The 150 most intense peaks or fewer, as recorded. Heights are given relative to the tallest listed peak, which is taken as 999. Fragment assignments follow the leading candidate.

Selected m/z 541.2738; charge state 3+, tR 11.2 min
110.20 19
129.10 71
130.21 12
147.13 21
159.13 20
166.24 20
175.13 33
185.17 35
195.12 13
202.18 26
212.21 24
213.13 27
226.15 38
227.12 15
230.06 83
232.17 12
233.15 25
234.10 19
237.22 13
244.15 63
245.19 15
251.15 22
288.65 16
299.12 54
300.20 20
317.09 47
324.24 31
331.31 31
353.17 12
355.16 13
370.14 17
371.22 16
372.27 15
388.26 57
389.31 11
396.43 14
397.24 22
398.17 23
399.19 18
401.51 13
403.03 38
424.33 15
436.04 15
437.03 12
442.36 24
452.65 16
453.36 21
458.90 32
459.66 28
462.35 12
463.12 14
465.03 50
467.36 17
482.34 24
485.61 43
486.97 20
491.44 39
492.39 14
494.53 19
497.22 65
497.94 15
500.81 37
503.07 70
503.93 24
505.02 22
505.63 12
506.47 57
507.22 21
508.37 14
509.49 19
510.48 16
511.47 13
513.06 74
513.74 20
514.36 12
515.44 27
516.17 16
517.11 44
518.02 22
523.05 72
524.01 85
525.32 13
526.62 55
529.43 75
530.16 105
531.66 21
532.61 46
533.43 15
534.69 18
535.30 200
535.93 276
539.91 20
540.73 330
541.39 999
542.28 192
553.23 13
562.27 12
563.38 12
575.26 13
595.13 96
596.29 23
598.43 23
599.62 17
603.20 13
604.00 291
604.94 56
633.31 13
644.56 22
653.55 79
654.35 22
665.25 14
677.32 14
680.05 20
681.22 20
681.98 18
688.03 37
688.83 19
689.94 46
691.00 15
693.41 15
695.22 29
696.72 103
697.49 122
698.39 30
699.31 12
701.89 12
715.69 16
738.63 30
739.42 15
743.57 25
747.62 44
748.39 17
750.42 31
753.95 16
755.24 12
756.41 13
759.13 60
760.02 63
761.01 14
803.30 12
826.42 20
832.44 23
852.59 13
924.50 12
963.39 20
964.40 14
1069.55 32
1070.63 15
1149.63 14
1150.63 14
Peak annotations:
y9^2+ 604.00
y11^2+ 696.72
y9-18^2+ or y9-17^2+ 595.13
b2 230.06
y10^2+ 653.55
b8^2+ 513.06
y1-18 129.10
y2 244.15
b3-18 299.12
y11^3+ 465.03
b3 317.09
b11^2+ 689.94
y2-18 226.15
y9^3+ 403.03
y8 1069.55
b12^2+ 738.63
b2-17 213.13
a2 202.18
y7^2+ 442.36
y5 598.43
y1 147.13
W immonium 159.13
H immonium 110.20
y8 isotope 1070.63
b5 553.23
Call: DNSVHWERPQ[Deamidated]KPK (highly likely)
Modifications: deamidation on Q10 | Molecular formula: C71H108N22O22 | Intensity explained: 22% | Cleavages seen: 8 of 12 | Protein: Alpha-2-macroglobulin (A2M, P01023) | Location: 1178-1190 | Organism: Homo sapiens | Observed mass: 1620.800 Da | Order taken from the database: D1-N2, E7-R8, P9-K11

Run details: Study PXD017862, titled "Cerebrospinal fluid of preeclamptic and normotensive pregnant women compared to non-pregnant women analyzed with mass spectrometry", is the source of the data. Taxonomy: Homo sapiens. The sample: material: cerebrospinal fluid; clinical group: non-pregnant. Digestion enzyme: trypsin. Measured on Orbitrap Fusion Lumos (HCD). Expect fragment mass errors of up to 0.5 m/z.